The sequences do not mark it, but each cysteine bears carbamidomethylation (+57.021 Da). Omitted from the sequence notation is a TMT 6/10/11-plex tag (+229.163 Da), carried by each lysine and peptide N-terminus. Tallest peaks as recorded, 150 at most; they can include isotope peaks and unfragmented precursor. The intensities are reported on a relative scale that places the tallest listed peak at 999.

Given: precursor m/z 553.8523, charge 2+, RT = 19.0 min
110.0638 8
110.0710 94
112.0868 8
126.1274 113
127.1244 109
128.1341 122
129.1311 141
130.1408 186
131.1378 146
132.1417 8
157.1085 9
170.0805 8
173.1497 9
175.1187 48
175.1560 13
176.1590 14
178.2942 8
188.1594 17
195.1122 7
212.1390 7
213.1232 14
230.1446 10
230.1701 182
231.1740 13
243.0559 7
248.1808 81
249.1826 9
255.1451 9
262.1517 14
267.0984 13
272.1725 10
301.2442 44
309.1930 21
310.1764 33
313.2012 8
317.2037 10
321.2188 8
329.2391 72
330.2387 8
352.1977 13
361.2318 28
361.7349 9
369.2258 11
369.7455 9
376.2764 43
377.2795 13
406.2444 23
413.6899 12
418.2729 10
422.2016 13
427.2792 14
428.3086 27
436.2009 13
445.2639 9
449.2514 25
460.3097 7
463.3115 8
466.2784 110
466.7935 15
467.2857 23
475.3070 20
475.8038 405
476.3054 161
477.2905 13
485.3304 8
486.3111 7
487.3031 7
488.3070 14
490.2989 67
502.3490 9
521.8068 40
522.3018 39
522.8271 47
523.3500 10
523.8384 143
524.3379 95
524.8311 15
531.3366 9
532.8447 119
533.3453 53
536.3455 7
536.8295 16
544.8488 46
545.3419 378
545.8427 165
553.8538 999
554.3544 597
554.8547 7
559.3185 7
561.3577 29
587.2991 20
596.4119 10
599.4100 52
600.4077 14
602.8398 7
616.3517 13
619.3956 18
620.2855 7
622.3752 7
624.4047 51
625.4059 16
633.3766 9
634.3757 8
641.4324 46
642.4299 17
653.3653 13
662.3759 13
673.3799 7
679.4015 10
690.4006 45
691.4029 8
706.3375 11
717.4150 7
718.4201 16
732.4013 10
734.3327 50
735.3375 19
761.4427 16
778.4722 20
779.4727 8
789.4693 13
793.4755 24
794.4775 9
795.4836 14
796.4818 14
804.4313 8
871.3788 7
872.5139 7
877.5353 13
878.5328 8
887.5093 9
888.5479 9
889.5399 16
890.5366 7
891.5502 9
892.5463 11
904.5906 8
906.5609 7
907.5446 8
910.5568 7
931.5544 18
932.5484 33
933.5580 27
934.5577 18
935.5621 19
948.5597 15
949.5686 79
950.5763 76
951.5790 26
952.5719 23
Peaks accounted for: 112.0868 [immonium R-NH3] | 126.1274 [reporter] | 127.1244 [reporter] | 128.1341 [reporter] | 129.1311 [reporter] | 130.1408 [reporter] | 131.1378 [reporter] | 132.1417 [reporter 13C] | 157.1085 [y1-H2O] | 175.1187 [y1] | 230.1701 [whole tag] | 231.1740 [whole tag 13C] | 255.1451 [y2-NH3] | 272.1725 [y2] | 301.2442 [a1] | 313.2012 [int VGR] | 321.2188 [b4²⁺] | 329.2391 [b1] | 352.1977 [y3-NH3] | 361.2318 [b5-NH3²⁺] | 361.7349 [b5-NH3²⁺ 13C] | 369.2258 [y3] | 369.7455 [b5²⁺] | 418.2729 [b6²⁺] | 428.3086 [b2] | 449.2514 [y4-NH3] | 466.2784 [y4] | 466.7935 [b7²⁺] | 467.2857 [y4 13C] | 485.3304 [b3] | 544.8488 [prec-H2O²⁺] | 545.3419 [prec-NH3²⁺] | 545.8427 [prec-NH3²⁺ 13C] | 553.8538 [prec²⁺] | 554.3544 [prec²⁺ 13C] | 554.8547 [prec²⁺ 13C2] | 622.3752 [y5] | 624.4047 [b4-NH3] | 625.4059 [b4-NH3 13C] | 641.4324 [b4] | 642.4299 [b4 13C] | 662.3759 [y6-NH3] | 679.4015 [y6] | 761.4427 [y7-NH3] | 778.4722 [y7] | 779.4727 [y7 13C]
Match: VVGRPPPR [99%]
Modifications: only the fixed ones
Mass error: -2.0 ppm
From protein: Mannosyl-oligosaccharide glucosidase (Mogs, Q80UM7)
Residues: 672-679
Observed mass: 1105.690 Da
Order not shown by the fragments: none

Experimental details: The study covers Homo sapiens and Mus musculus. The sample: method: TMT isobaric labelling, high pH reversed-phase fractionation, nanoLC-MS/MS DDA; fraction: fraction 10. The protease here was trypsin. How were the ions fragmented? By HCD.